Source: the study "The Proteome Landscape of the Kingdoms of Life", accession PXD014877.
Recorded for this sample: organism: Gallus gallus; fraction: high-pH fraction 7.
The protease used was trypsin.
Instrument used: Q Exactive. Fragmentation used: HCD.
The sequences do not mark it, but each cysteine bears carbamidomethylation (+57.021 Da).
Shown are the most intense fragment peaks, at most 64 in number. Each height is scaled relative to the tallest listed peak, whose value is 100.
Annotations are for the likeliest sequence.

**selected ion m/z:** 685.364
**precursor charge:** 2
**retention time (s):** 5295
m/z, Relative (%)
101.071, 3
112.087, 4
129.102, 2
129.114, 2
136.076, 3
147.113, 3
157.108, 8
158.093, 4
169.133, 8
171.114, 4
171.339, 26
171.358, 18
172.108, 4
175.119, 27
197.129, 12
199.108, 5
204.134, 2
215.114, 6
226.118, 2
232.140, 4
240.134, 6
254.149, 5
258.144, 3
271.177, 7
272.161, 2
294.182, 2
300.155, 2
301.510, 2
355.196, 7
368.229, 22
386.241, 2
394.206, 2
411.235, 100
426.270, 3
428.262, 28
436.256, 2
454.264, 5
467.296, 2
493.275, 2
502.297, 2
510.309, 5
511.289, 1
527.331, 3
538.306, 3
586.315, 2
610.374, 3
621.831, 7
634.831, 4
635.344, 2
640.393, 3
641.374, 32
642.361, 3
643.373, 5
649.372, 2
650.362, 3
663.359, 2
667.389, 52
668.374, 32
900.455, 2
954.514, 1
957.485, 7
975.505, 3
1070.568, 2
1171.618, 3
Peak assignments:
147.113: y1
204.134: y2
502.297: y5
900.455: y9
957.485: y10
1070.568: y11
1171.618: y12
586.315: y12++
634.831: y13++
199.108: b2
300.155: b3
129.102: y1-H2O
171.114: a2
272.161: a3
Match: TPTLGGGFHANLGK, probability 90%
Calculated monoisotopic mass: 1368.7150 Da | Backbone bonds with an ion: 8 of 13 | Protein match: Transcription factor IIIB 90 kDa subunit (BRF1, F1NQ85) | Protein positions: 67-80 | Residues the ladder does not order: G6-H9, A10-L12